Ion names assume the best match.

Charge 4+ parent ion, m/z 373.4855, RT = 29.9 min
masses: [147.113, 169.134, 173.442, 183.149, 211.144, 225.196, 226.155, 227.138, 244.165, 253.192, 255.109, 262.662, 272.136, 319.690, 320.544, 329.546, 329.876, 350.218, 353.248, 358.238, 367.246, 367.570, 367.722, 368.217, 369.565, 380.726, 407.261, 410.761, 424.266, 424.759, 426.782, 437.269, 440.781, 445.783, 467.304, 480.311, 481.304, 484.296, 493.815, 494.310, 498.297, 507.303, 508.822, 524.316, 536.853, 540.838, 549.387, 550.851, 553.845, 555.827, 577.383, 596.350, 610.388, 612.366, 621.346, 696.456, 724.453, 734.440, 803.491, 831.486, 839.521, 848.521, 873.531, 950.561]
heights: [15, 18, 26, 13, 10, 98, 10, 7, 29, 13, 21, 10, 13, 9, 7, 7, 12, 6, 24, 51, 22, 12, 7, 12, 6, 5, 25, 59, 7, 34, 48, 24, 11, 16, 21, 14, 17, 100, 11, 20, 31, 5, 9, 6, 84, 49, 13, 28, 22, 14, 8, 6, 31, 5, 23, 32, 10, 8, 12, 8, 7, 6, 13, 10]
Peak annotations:
y_1	147.113
a_2	225.196
y_2-H2O	226.155
y_2-NH3	227.138
y_2	244.165
b_2	253.192
b_4++	262.662
b_8+++	329.876
internal RPI	367.246
b_9+++	367.570
b_3	368.217
b_7-NH3++	437.269
b_7++	445.783
b_8++	494.310
b_4	524.316
b_9++	550.851
y_9-NH3++	553.845
internal PIRPL	577.383
internal PIRPLF	724.453
b_7-NH3	873.531
Possible identities:
#1 (+26)-LIDRPIRPLFPK - 70%
Observed mass: 1489.913 Da

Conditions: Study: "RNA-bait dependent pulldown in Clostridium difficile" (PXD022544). The analysed material came from Clostridioides difficile 630. Experimental condition: strain: 630; material: cell lysate; extract: RNA-bait pull-down eluate (streptavidin beads). Peptides were produced with trypsin as the protease. Instrument: Orbitrap Fusion (fragmentation by HCD).